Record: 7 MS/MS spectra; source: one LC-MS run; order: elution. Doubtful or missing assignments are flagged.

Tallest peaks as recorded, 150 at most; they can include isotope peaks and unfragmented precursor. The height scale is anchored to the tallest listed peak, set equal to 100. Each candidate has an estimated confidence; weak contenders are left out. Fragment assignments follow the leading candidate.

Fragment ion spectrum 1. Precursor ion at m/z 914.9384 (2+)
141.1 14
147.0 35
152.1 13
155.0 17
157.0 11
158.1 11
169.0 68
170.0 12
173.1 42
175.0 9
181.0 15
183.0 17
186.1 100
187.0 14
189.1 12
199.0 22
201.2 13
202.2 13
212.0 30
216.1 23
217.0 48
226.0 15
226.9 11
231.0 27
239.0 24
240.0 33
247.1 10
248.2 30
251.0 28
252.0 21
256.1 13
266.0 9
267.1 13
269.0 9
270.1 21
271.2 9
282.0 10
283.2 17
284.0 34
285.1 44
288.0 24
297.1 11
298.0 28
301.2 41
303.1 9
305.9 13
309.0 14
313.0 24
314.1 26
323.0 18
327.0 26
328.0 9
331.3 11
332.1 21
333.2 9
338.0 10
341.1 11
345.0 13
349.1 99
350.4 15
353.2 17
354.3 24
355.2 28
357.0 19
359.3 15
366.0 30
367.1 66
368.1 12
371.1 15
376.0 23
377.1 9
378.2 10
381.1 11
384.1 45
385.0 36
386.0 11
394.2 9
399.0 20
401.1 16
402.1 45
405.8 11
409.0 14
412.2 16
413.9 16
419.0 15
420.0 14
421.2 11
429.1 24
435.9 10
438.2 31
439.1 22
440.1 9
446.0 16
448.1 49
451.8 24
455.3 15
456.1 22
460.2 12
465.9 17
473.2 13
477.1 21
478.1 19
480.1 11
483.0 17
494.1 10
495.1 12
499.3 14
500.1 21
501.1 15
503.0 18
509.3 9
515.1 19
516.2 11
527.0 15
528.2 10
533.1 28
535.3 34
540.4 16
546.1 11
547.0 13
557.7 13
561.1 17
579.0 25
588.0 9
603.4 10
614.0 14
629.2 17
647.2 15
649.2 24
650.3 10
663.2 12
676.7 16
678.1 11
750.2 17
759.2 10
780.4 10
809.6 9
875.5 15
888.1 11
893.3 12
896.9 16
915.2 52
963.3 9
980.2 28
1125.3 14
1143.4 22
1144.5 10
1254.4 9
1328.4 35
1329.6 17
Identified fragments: 147.0 y1, 248.2 y2, 349.1 y3, 448.1 y4, 535.3 y5, 649.2 y6, 750.2 y7, 893.3 y8, 1143.4 y10, 1328.4 y12, 186.1 b2, 301.2 b3, 402.1 b4, 169.0 b2-NH3, 284.0 b3-NH3, 384.1 b4-H2O, 473.2 a5, 650.3 y6 M+1, 1144.5 y10 M+1
Shortlist:
  GQDTVGQYSE(+14.02)TNSVTTK: highly likely
Bonds covered: 13 of 16
Protein match: Uncharacterized protein ORF126 (ORF126, F1D1E9)

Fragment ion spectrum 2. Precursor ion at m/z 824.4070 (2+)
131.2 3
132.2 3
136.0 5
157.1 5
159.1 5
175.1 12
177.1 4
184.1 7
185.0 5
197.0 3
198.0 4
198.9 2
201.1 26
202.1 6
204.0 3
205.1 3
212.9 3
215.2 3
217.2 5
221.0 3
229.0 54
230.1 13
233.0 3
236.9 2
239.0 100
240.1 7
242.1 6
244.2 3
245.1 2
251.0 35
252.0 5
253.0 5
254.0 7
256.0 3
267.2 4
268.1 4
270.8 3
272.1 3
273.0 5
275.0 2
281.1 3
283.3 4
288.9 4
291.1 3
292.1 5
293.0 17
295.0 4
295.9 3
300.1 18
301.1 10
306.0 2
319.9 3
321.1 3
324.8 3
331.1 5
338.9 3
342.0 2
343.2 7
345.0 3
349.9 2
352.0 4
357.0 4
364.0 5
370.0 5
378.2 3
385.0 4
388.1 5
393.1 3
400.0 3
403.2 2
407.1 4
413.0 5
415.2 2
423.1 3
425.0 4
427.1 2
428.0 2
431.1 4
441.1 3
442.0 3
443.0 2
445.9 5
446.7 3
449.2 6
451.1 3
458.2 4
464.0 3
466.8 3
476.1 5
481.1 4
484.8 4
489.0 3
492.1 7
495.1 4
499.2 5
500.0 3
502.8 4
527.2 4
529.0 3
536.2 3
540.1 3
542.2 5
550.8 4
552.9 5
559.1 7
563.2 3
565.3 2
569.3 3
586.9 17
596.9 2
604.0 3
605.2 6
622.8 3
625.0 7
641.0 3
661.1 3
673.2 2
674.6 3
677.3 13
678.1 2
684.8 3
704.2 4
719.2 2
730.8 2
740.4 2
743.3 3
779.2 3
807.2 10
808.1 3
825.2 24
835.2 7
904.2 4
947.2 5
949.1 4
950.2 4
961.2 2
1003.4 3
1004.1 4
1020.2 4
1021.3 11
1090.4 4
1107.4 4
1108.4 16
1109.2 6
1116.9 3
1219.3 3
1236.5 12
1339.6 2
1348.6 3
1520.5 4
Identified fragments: 175.1 y1, 476.1 y4, 563.2 y5, 677.3 y6, 1107.4 y11, 1348.6 y13, 229.0 b2, 300.1 b3, 388.1 y3-NH3, 458.2 y4-H2O, 1090.4 y11-NH3, 201.1 a2
Shortlist:
  DLALQSANGTNSASE(+14.02)R: highly likely
Bonds covered: 7 of 15
Protein match: Flagellin A (flaA, P0C6C3)

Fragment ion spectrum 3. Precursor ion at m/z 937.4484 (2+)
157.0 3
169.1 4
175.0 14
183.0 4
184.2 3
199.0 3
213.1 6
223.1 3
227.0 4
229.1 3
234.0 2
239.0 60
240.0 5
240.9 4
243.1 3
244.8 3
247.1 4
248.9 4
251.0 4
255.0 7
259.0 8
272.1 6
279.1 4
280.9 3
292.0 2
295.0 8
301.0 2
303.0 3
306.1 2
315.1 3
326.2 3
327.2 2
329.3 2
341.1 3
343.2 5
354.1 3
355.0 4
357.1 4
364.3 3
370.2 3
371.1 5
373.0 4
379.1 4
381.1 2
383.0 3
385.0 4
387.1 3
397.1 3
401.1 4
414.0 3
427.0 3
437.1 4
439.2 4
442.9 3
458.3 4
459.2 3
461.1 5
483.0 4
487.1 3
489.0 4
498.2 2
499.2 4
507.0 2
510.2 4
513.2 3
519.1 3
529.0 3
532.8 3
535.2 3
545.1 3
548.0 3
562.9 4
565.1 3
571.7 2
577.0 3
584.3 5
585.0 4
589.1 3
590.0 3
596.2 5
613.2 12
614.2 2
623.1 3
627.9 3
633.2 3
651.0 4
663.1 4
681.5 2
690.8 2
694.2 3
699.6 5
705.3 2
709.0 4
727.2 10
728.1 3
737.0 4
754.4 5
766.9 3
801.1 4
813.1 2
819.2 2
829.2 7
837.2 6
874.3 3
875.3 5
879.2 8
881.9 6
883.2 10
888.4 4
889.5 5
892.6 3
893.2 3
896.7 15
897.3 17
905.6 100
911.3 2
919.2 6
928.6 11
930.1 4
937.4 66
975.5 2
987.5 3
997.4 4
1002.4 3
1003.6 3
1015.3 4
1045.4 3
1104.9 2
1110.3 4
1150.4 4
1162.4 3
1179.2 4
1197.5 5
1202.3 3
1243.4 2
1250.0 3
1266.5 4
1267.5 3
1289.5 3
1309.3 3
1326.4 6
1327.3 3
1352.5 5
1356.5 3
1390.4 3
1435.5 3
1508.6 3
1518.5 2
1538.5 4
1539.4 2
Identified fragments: 175.0 y1, 1045.4 y9, 272.1 b2, 371.1 b3, 613.2 b5, 829.2 b7, 1352.5 b12, 259.0 y2-NH3, 255.0 b2-NH3, 354.1 b3-NH3, 596.2 b5-NH3, 911.3 b8-NH3, 997.4 b9-H2O, 343.2 a3, 614.2 b5 M+1
Shortlist:
  RDVIESEVSYACM(+15.99)VTR: more likely than not

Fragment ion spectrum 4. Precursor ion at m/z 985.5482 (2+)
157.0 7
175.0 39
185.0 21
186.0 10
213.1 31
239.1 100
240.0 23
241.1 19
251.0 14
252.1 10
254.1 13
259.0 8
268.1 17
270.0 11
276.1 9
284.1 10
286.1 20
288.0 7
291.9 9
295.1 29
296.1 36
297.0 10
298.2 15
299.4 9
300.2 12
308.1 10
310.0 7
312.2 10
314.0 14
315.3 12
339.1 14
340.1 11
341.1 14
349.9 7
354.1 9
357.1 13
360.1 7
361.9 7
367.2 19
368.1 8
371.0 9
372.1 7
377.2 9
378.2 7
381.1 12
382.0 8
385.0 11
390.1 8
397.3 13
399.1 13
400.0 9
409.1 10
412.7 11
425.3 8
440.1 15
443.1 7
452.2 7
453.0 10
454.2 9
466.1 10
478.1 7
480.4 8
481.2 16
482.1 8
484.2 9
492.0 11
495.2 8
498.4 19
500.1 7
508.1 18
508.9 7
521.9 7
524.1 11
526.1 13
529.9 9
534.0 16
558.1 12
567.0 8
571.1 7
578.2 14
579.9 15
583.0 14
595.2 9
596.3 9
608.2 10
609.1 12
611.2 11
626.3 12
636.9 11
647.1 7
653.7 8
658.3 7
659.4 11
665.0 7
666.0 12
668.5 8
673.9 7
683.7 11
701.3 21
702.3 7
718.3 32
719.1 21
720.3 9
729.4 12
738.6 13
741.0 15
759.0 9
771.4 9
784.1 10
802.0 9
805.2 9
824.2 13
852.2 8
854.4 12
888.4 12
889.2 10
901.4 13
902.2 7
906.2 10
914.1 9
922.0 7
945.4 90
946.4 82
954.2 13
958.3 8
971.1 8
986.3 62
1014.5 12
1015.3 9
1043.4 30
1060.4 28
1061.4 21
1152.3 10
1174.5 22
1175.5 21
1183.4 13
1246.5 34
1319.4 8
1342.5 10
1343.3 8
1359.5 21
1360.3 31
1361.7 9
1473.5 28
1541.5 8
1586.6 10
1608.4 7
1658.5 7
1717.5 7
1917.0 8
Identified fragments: 175.0 y1, 276.1 y2, 508.1 y4, 718.3 y6, 888.4 y8, 945.4 y9, 1060.4 y10, 1174.5 y11, 1359.5 y13, 213.1 b2, 314.0 b3, 385.0 b4, 611.2 b6, 157.0 y1-H2O, 259.0 y2-NH3, 390.1 y3-NH3, 701.3 y6-NH3, 1043.4 y10-NH3, 1342.5 y13-NH3, 296.1 b3-H2O, 185.0 a2, 286.1 a3, 357.1 a4, 508.9 y4 M+1, 702.3 y6-NH3 M+1, 1061.4 y10 M+1, 1343.3 y13-NH3 M+1
Shortlist:
  VLTALLNANN(+0.98)GGLPLTMTR: highly likely
Bonds covered: 12 of 18
Protein match: Conserved structural protein (ORF84, F1D1A6)

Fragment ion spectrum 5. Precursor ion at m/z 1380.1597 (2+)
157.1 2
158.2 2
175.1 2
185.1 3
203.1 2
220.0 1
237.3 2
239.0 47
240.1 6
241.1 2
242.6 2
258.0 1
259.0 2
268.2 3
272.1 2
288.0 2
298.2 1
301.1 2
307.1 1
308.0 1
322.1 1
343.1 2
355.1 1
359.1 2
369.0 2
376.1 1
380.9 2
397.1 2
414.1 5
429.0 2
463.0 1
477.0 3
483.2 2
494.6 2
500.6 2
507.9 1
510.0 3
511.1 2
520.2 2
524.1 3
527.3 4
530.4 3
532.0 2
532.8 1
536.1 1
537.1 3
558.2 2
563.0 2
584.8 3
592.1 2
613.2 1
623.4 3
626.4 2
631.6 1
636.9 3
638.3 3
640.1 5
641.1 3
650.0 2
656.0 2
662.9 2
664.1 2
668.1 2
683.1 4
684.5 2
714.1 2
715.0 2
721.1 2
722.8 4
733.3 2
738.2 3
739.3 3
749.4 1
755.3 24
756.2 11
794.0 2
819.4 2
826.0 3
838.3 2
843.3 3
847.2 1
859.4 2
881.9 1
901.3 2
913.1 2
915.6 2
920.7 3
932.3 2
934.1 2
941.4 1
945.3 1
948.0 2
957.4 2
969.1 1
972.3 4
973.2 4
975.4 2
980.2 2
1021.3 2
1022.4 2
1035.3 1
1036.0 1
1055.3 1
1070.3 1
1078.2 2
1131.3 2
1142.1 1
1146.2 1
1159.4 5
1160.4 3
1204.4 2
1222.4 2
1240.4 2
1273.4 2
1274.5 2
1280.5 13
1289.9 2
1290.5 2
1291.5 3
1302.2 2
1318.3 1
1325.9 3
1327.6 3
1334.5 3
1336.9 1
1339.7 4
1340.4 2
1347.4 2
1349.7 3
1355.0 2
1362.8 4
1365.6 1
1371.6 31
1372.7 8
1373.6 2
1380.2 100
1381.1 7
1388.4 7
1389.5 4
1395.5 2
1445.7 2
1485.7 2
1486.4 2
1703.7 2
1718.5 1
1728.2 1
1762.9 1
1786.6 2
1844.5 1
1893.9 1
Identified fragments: 175.1 y1, 537.1 y4, 749.4 y6, 414.1 b3, 527.3 b4, 640.1 b5, 755.3 b6, 973.2 b8, 1159.4 b10, 1273.4 b11, 1388.4 b12, 258.0 y2-H2O, 259.0 y2-NH3, 359.1 y3-H2O, 397.1 b3-NH3, 738.2 b6-NH3, 945.3 a8, 756.2 b6 M+1, 1160.4 b10 M+1, 1274.5 b11 M+1, 1389.5 b12 M+1
Shortlist:
  RQEIIDSMGENN(+0.98)GFTSMVVLC(+57.02)TTR: highly likely
Bonds covered: 11 of 23
Protein match: Putative major head protein (ORF122, F1D1E5)

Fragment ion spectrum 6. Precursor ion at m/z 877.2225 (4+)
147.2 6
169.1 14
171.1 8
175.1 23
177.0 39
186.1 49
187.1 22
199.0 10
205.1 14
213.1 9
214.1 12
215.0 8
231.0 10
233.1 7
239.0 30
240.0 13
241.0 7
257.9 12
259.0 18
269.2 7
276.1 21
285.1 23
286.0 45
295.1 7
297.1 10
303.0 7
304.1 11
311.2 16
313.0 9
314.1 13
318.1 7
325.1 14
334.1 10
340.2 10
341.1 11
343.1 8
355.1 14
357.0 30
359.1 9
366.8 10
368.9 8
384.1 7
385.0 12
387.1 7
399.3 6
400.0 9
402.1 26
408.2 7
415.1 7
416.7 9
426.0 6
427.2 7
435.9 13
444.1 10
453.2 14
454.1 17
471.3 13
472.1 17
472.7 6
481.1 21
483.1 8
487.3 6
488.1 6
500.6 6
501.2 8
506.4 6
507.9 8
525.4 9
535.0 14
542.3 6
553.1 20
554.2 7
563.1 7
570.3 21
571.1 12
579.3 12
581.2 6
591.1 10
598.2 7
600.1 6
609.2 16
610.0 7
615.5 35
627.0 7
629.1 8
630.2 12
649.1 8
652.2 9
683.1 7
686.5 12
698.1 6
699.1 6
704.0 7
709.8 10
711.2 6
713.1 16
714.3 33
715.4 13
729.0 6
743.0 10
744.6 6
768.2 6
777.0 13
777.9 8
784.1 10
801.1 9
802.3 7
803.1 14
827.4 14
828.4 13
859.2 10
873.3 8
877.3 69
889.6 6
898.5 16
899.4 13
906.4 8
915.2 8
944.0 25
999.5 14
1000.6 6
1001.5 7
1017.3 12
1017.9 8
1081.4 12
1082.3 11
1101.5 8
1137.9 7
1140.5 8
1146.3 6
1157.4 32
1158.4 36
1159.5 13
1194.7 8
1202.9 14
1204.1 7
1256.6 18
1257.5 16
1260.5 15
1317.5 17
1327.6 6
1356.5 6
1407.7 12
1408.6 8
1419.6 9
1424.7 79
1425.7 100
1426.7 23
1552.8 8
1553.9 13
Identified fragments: 175.1 y1, 303.0 y2, 402.1 y3, 501.2 y4, 615.5 y5, 714.3 y6, 827.4 y7, 898.5 y8, 999.5 y9, 1157.4 y11, 579.3 y11^2, 1256.6 y12, 1327.6 y13, 1424.7 y14, 1552.8 y15, 777.0 y15^2, 915.2 y17^2, 1017.3 y19^2, 1260.5 y23^2, 286.0 b3, 357.0 b4, 471.3 b5, 570.3 b6, 873.3 b9, 1101.5 b11, 285.1 y2-H2O, 384.1 y3-H2O, 598.2 y5-NH3, 1140.5 y11-NH3, 1407.7 y14-NH3, 454.1 b5-NH3, 553.1 b6-NH3, 652.2 b7-NH3, 257.9 a3, 1202.9 b23^2 or y22^2, 554.2 b6-NH3 M+1, 715.4 y6 M+1, 1000.6 y9 M+1, 1257.5 y12 M+1, 1408.6 y14-NH3 M+1
Shortlist:
  ADVANVVGFIDDQQFGEFKPAVGTTALVNVVKR at M+1: less likely
  ADVANVVGFIDDQQ(+0.98)FGEFKPAVGTTALVNVVKR: less likely
  ADVANVVGFIDDQ(+0.98)QFGEFKPAVGTTALVNVVKR: less likely

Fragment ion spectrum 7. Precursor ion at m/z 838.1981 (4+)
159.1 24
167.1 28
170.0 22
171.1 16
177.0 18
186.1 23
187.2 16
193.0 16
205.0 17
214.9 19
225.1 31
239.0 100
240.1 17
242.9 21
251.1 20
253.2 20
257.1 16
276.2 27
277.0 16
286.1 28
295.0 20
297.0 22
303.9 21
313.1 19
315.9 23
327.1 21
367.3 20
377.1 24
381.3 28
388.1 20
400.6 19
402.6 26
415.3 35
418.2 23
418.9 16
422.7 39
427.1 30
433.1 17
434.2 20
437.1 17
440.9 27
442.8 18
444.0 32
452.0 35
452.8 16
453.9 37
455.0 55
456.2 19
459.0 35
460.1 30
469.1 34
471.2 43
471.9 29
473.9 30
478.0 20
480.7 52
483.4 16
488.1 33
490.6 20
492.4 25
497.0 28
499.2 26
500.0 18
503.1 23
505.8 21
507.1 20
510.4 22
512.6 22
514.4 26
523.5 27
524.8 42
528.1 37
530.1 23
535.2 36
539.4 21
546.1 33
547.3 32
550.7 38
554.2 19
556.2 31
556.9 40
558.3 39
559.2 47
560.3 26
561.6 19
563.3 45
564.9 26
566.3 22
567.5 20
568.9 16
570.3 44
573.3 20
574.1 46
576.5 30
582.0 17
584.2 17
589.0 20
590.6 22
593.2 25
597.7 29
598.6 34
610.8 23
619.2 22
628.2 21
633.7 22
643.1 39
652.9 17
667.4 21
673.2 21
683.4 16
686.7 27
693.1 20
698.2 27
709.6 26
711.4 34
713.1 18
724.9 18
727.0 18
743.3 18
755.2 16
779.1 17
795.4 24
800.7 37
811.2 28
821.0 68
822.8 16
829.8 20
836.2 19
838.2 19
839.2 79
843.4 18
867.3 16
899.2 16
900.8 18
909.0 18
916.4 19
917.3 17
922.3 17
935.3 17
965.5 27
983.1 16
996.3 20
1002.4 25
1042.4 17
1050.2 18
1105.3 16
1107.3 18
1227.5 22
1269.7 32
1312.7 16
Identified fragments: no assignments
Shortlist: none found

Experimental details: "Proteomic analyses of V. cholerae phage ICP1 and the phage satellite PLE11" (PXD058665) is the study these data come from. Organisms in this study: Vibrio cholerae O1 biovar El Tor str. N16961 and Vibrio phage ICP1_2006_E. Virions purified by micellar extraction, centrifugation and gel filtration; pooled fractions run on SDS-PAGE, lanes cut and trypsin digested in gel; nanoLC C18 140-min gradient, Orbitrap Fusion Lumos data-dependent top-20 MS/MS; PEAKS search. Sample conditions: strain: ICP1_2006_Dha_E deltaCRISPR deltacas2-3; material: purified ICP1 virions; genotype: PLE-negative host; treatment: infection with ICP1_2006_Dha_E deltaCRISPR deltacas2-3 at MOI 2.5. Digestion enzyme: trypsin. Mass spectrometer Orbitrap Fusion Lumos, fragmentation HCD. Fragment masses are of low resolution, good to about 0.5 m/z.